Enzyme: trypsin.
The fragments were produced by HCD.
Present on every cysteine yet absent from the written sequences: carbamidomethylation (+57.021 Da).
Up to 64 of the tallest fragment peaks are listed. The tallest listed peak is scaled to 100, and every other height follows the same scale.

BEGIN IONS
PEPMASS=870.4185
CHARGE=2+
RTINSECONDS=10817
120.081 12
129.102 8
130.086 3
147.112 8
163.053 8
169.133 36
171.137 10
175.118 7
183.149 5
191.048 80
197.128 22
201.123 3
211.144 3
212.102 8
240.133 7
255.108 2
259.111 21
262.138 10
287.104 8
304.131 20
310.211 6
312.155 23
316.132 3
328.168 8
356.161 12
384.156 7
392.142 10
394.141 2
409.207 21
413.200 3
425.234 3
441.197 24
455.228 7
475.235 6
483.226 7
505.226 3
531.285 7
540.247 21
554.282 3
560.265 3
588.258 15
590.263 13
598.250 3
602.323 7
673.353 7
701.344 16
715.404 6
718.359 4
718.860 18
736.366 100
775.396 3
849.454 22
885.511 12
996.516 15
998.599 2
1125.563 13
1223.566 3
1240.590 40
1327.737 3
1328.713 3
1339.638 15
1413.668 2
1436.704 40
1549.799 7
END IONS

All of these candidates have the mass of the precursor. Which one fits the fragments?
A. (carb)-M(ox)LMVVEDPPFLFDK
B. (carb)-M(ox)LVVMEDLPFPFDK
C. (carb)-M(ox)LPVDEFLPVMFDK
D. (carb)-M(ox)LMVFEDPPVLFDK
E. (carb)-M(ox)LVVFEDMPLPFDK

Result: C, (carb)-M(ox)LPVDEFLPVMFDK. Matches (b and y ions) = 10 for A, 10 for B, 17 for C, 9 for D and 9 for E.

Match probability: 0.99
Assigned peaks: 147.112 is y1; 262.138 is y2; 409.207 is y3; 540.247 is y4; 736.366 is y6; 849.454 is y7; 425.234 is y7++; 996.516 is y8; 1125.563 is y9; 1240.590 is y10; 1339.638 is y11; 1436.704 is y12; 718.860 is y12++; 1549.799 is y13; 775.396 is y13++; 191.048 is b1; 304.131 is b2; 129.102 is y1-H2O; 130.086 is y1-NH3; 718.359 is y6-H2O; 554.282 is y9-H2O++; 1223.566 is y10-NH3; 240.133 is b2-CH4SO; 163.053 is a1; 169.133 is int PV-CO; 183.149 is int LP-CO; 197.128 is int PV; 211.144 is int LP; 310.211 is int LPV; 312.155 is int PVD; 328.168 is int PVM; 392.142 is int DEF; 394.141 is int MFD; 441.197 is int PVDE; 475.235 is int PVMF; 505.226 is int DEFL; 590.263 is int PVMFD; 701.344 is int PVDEFL; 120.081 is imm. F